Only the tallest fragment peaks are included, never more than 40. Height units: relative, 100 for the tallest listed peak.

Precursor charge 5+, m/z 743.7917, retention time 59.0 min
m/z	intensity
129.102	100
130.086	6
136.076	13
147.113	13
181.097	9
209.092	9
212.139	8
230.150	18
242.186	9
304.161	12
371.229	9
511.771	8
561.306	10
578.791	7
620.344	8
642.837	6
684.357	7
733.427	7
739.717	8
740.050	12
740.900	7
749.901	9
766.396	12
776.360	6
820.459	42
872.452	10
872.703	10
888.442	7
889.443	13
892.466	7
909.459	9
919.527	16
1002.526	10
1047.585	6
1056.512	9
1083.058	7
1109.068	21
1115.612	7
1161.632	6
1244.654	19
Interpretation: TKGQPREPQVYTLPPSREEMTKNQVSLTC(+57.02)LVK
Certainty: 90%
Alternative assignments: none in contention
Formula: C160H268N46O51S2
Theoretical neutral mass: 3713.9233 Da
Mass error: -0.3 ppm
Peaks accounted for:
- y1, 147.113
- y5, 620.344
- y6, 733.427
- y7, 820.459
- y8, 919.527
- y9, 1047.585
- y10, 1161.632
- y19^2, 1109.068
- y19^3, 739.717
- b2, 230.150
- b9^2, 511.771
- b10^2, 561.306
- b11^2, 642.837
- b13^2, 749.901
- y1-H2O, 129.102
- y1-NH3, 130.086
- b2-H2O, 212.139
- b12-H2O^2, 684.357
- b13-H2O^2, 740.900
- immonium Y, 136.076
- y19^3 isotope, 740.050

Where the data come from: Organism(s): Homo sapiens. Conditions of this sample: clinical group: histologically normal; time: adult; material: gallbladder; extract: basic reversed-phase peptide fractionation; method: basic reversed-phase fractionation, LTQ Orbitrap Elite; fraction: 15. For digestion, trypsin was used. Fragmentation type: HCD.